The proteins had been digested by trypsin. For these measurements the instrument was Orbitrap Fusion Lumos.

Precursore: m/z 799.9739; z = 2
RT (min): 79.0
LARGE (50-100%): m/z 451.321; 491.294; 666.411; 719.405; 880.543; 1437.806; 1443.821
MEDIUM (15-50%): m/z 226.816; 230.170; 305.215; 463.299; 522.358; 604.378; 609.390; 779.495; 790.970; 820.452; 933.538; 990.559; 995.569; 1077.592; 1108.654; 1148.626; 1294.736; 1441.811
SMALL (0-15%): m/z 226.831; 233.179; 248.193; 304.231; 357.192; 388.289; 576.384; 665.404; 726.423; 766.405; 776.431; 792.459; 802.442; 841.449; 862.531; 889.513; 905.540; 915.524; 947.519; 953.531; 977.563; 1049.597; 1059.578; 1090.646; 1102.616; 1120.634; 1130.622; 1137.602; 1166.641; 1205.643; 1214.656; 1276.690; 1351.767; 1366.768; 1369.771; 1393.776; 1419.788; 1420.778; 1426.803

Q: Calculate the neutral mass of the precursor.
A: By the relation M = (m/z − 1.00728) × 2, M is 1597.933 Da.

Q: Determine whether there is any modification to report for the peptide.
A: Yes. Reportable: a TMTpro tag on the N-terminus and a TMTpro tag on K9.

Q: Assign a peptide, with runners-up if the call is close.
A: [TMTpro]-WLDTLGSAK[TMTpro] [99%]

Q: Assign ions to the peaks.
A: tag ion (305.215) | y1 (451.321) | a1 (463.299) | b1 (491.294) | y2 (522.358) | a2 (576.384) | b2 (604.378) | y3 (609.390) | y4 (666.411) | b3 (719.405) | y5 (779.495) | p-H2O²⁺ (790.970) | a4 (792.459) | b4-H2O (802.442) | b4 (820.452) | y6-H2O (862.531) | y6 (880.543) | a5 (905.540) | b5-H2O (915.524) | b5 (933.538) | y7-H2O (977.563) | b6 (990.559) | y7 (995.569) | a7 (1049.597) | b7-H2O (1059.578) | b7 (1077.592) | y8-H2O (1090.646) | y8 (1108.654) | a8 (1120.634) | b8-H2O (1130.622) | b8 (1148.626)